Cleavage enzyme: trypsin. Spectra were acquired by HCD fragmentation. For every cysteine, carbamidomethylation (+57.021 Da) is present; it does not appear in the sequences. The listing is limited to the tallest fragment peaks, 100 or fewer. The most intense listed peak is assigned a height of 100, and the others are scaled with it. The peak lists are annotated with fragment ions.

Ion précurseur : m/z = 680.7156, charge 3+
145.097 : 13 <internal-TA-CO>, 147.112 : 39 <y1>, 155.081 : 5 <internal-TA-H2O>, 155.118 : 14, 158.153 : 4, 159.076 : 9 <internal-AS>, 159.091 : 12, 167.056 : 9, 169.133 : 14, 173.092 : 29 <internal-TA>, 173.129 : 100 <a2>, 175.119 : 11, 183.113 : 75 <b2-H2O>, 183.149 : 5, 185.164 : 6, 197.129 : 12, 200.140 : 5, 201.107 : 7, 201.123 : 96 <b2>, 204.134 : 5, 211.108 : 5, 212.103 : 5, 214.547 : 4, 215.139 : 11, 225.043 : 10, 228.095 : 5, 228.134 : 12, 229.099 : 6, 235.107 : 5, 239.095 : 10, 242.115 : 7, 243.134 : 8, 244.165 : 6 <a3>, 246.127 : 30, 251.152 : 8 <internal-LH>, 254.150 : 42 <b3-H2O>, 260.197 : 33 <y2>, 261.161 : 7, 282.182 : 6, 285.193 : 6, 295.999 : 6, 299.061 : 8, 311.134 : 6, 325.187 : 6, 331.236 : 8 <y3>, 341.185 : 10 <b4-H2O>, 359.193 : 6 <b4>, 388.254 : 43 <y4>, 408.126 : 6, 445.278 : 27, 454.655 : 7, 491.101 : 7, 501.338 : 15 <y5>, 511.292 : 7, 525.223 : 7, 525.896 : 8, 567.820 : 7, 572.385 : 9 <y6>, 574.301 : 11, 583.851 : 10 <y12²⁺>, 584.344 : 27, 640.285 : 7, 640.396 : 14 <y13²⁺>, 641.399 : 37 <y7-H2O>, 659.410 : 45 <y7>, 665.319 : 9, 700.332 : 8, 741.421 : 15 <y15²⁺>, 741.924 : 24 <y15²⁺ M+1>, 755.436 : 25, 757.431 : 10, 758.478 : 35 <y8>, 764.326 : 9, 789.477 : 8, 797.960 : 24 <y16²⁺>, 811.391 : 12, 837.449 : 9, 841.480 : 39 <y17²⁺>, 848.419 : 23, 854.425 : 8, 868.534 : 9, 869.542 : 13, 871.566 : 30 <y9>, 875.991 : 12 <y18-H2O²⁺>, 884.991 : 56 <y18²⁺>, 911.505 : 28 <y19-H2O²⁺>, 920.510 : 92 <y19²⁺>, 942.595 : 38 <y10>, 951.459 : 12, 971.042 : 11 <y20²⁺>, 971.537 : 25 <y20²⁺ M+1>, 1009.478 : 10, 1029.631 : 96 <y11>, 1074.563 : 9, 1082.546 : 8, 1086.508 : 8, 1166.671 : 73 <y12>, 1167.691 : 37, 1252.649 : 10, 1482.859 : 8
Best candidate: VTASSLSDLHSAIVSAIGALK [0.99]
Mods: none
Calculated mass: 2039.1263 Da
Mass error: -0.6 ppm
Matched intensity: 66%
Bonds covered: 19 of 20
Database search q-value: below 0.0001
Neutral mass: 2039.125 Da